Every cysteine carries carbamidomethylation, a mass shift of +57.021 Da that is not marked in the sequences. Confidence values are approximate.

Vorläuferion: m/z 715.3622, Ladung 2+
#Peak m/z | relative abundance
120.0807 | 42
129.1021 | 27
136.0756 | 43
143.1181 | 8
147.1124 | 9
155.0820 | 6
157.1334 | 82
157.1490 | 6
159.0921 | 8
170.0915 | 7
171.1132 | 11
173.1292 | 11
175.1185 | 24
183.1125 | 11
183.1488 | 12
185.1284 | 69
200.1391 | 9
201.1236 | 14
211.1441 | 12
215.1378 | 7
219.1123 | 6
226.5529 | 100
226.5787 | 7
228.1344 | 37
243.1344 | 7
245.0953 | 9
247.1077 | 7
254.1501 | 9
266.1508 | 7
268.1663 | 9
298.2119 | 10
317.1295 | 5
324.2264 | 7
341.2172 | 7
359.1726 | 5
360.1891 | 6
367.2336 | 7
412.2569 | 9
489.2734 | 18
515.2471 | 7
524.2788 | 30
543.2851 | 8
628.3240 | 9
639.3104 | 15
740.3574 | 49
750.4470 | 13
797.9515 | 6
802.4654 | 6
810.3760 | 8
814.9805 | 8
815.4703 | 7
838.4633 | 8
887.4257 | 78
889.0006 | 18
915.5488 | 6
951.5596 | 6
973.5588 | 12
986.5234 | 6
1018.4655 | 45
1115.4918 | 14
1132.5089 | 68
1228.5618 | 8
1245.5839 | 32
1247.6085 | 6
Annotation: y1 +R at 175.1185, y4 +TTF at 524.2788, y5 +D at 639.3104, y6 +T at 740.3574, y7 +F at 887.4257, y8 +M at 1018.4655, y9 +N at 1132.5089, y10 +L at 1245.5839, b2 +AI at 185.1284, b3 +L at 298.2119, b4 +N at 412.2569, y9-NH3 at 1115.4918, y10-NH3 at 1228.5618, a2 at 157.1334, internal LN-CO at 200.1391, internal LN at 228.1344, internal ILN at 341.2172, internal LNM at 359.1726, immonium F at 120.0807
Peptide candidates:
1) AILNMFTDTTFR: 99%
Formula: C64H100N16O19S; Precursor mass error: +1.9 ppm; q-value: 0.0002; Residues whose order the peaks leave open: A1-I2, T9-F11

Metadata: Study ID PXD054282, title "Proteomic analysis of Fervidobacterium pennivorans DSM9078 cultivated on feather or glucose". organism=Fervidobacterium pennivorans DSM 9078. Recorded for this sample: strain: DSM 9078; genome: CP003260. The protease used was trypsin. Data acquired on Orbitrap Exploris 480.